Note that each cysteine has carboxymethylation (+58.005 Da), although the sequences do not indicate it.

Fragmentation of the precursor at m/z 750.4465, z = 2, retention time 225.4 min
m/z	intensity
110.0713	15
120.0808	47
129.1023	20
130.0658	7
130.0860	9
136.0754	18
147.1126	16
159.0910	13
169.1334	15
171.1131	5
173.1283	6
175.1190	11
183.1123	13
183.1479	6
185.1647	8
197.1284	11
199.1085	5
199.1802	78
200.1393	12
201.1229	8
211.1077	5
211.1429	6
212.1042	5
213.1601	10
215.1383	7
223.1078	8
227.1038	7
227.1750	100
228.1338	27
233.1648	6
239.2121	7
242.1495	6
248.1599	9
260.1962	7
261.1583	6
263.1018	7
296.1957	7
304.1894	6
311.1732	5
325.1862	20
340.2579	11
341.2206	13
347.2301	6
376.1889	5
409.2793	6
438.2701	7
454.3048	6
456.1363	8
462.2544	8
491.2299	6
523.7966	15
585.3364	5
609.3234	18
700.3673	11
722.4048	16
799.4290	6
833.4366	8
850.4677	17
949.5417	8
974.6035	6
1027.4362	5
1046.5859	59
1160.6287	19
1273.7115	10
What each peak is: y1 at 147.1126 | y2 at 248.1599 | y3 at 347.2301 | y4 at 462.2544 | y5 at 609.3234 | y6 at 722.4048 | y7 at 850.4677 | y8 at 949.5417 | y9 at 1046.5859 | y9²⁺ at 523.7966 | y10 at 1160.6287 | y11 at 1273.7115 | b2 at 227.1750 | b3 at 340.2579 | b4 at 454.3048 | y1-H2O at 129.1023 | y1-NH3 at 130.0860 | y7-NH3 at 833.4366 | a2 at 199.1802 | internal PV-CO at 169.1334 | internal VT-CO at 173.1283 | internal VT-H2O at 183.1123 | internal PV at 197.1284 | internal LN-CO at 200.1393 | internal VT at 201.1229 | internal NP at 212.1042 | internal LN at 228.1338 | internal IF-CO at 233.1648 | internal QI at 242.1495 | internal IF at 261.1583 | internal FD at 263.1018 | internal NPV at 311.1732 | internal LNP at 325.1862 | internal LLN at 341.2206 | internal IFD at 376.1889 | internal LLNP at 438.2701 | internal PVQIF at 585.3364 | internal PVQIFD at 700.3673 | immonium F at 120.0808
Suggested sequence: ILLNPVQIFDVTK
Probability: 0.99
Modifications: none; Formula: C71H118N16O19; Precursor mass error: +1.7 ppm; From protein: Diacylglycerol kinase (DGKE, U3DBL3); Neutral mass: 1498.878 Da; Residues the ladder does not order: none

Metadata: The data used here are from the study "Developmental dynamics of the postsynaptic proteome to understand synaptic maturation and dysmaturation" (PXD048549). Organisms in this study: Callithrix jacchus and Mus musculus. Conditions of this sample: health: normal; time: adult; extract: postsynaptic density fraction. Peptides were produced with trypsin as the protease. Acquisition: HCD on Q Exactive HF-X.